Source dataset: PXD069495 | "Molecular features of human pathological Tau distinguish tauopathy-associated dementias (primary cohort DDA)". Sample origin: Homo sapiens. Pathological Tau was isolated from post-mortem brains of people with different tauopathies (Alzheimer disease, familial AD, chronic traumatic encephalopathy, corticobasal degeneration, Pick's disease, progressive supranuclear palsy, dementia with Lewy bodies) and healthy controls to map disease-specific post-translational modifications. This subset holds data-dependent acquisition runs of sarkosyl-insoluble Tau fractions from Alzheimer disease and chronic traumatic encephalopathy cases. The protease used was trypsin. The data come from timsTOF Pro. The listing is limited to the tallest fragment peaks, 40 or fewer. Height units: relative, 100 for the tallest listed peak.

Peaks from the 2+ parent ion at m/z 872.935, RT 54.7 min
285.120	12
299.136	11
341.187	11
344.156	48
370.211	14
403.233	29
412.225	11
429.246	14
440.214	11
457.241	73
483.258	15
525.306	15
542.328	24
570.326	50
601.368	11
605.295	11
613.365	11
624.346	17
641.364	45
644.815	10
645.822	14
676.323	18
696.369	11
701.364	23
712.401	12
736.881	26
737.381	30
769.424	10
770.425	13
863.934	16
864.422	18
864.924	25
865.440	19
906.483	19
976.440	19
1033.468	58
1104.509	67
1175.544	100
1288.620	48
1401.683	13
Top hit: SGQALLAAGHYASDEVR
Confidence: 99%
Other possibilities: none close
Matched intensity: 85%; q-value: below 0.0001; Taxon: Homo sapiens; Termini: one end was not made by the enzyme
Peak annotations:
285.120	12 = ?
299.136	11 = ?
341.187	11 = ?
344.156	48 = b4
370.211	14 = int(GQAL)
403.233	29 = y3
412.225	11 = ?
429.246	14 = a5
440.214	11 = b5-NH3
457.241	73 = b5
483.258	15 = ?
525.306	15 = ?
542.328	24 = a6
570.326	50 = b6
601.368	11 = ?
605.295	11 = y5
613.365	11 = a7
624.346	17 = b7-NH3
641.364	45 = b7
644.815	10 = y12 2+
645.822	14 = ?
676.323	18 = y6
696.369	11 = ?
701.364	23 = y13 2+
712.401	12 = b8
736.881	26 = y14 2+
737.381	30 = y14 2+ 13C
769.424	10 = b9
770.425	13 = ?
863.934	16 = p-H2O 2+
864.422	18 = p-NH3 2+
864.924	25 = p-NH3 2+ 13C
865.440	19 = ?
906.483	19 = b10
976.440	19 = y8
1033.468	58 = y9
1104.509	67 = y10
1175.544	100 = y11
1288.620	48 = y12
1401.683	13 = ?